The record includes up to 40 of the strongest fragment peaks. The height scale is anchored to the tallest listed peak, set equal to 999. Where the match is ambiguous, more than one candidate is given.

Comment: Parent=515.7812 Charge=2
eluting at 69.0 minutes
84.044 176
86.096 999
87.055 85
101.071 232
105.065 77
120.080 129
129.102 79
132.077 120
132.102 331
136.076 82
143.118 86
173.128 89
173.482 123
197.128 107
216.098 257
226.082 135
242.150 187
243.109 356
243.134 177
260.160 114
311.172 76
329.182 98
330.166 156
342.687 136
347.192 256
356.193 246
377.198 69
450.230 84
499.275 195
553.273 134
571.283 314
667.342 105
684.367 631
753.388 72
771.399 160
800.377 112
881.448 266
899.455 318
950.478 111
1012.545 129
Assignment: NQLSQISQL (0.95)
Modifications: none; Calculated mass: 1029.5455 Da; Mass error: +2.3 ppm; Share of listed intensity explained: 76%; Bond coverage: 6 of 8; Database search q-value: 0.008; Taxon: Homo sapiens; Measured neutral mass: 1029.548 Da; Stretches of unproven order: N1-Q2, S4-Q5
Marked peaks: 132.102 is y1+ | 260.160 is y2+ | 347.192 is y3+ | 243.109 is b2+ | 356.193 is b3+ | 571.283 is b5+ | 684.367 is b6+ | 771.399 is b7+ | 899.455 is b8+ | 242.150 is y2-H2O+ | 243.134 is y2-NH3+ | 329.182 is y3-H2O+ | 330.166 is y3-NH3+ | 226.082 is b2-NH3+ | 553.273 is b5-H2O+ | 667.342 is b6-NH3+ | 753.388 is b7-H2O+ | 881.448 is b8-H2O+ | 87.055 is a1+ | 216.098 is SQ internal | 84.044 is imm Q-NH3 | 86.096 is imm L/I | 101.071 is imm Q

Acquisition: The sample originates from Homo sapiens. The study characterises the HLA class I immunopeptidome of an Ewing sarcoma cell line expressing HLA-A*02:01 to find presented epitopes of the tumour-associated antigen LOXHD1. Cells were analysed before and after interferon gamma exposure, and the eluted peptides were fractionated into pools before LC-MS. Conditions of this sample: run type: fraction series; strain: SK-N-MC expressing HLA-A*02:01; material: cells; health: Ewing sarcoma; treatment: untreated; extract: HLA class I peptides (bb7.2 immunoprecipitation); fraction: 9. No protease was added before measurement. Source instrument: Orbitrap Fusion.